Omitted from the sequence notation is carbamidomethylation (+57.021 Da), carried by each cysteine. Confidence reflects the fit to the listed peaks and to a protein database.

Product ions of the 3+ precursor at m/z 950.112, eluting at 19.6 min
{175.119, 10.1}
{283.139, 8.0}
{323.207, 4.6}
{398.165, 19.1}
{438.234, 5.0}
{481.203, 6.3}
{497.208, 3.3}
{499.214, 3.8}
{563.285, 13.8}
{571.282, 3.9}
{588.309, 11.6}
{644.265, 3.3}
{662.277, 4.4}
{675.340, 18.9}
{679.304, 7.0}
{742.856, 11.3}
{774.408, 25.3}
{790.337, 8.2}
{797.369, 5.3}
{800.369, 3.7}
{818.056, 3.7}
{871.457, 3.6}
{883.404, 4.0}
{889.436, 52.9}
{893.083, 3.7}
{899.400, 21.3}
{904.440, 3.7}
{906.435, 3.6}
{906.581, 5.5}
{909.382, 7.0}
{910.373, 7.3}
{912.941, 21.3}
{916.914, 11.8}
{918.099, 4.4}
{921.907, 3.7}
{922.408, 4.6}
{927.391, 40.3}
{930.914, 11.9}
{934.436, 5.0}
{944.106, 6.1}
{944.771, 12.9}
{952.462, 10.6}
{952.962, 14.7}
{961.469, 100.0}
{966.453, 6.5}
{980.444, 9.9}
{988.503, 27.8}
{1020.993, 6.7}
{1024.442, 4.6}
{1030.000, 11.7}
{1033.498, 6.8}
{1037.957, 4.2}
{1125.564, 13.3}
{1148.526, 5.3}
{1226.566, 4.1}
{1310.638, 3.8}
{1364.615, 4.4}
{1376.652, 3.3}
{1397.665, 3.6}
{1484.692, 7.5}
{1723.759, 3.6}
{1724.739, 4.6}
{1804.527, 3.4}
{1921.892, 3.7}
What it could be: {"PGQDTYQHPPKDSSGQHVDVSPTSQR": 0.99}
Mods: none | Chemical formula: C119H182N38O44 | Calculated monoisotopic mass: 2847.3172 Da | Explained intensity: 84% | Observed mass: 2847.314 Da
What each peak is: y1 175.12, b3 283.14, internal PPK 323.21, b4 398.17, internal PPKD 438.23, b5-H2O 481.20, b5 499.21, y10++ 563.29, y5-NH3 571.28, y5 588.31, b6-H2O 644.27, b6 662.28, y6 675.34, y14++ 742.86, y7 774.41, b7 790.34, y15++ 800.37, y8 889.44, a8 899.40, y17-NH3++ 904.44, b8-H2O 909.38, b8-NH3 910.37, y17++ 912.94, b17-H2O++ 921.91, b17-NH3++ 922.41, b8 927.39, b17++ 930.91, prec-H2O+++ 944.11, y18-H2O++ 952.46, y18-NH3++ 952.96, y18++ 961.47, b18++ 980.44, y9 988.50, y19-H2O++ 1020.99, b9 1024.44, y19++ 1030.00, b19++ 1037.96, y10 1125.56, y12 1310.64, b12 1364.62, y13 1397.67, y14 1484.69, b16 1723.76

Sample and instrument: Species of origin: Homo sapiens. Conditions of this sample: clinical group: histologically normal; time: fetal; material: testis; extract: basic reversed-phase peptide fractionation; method: basic reversed-phase fractionation, LTQ Orbitrap Elite; fraction: 22. Spectra were acquired by HCD fragmentation.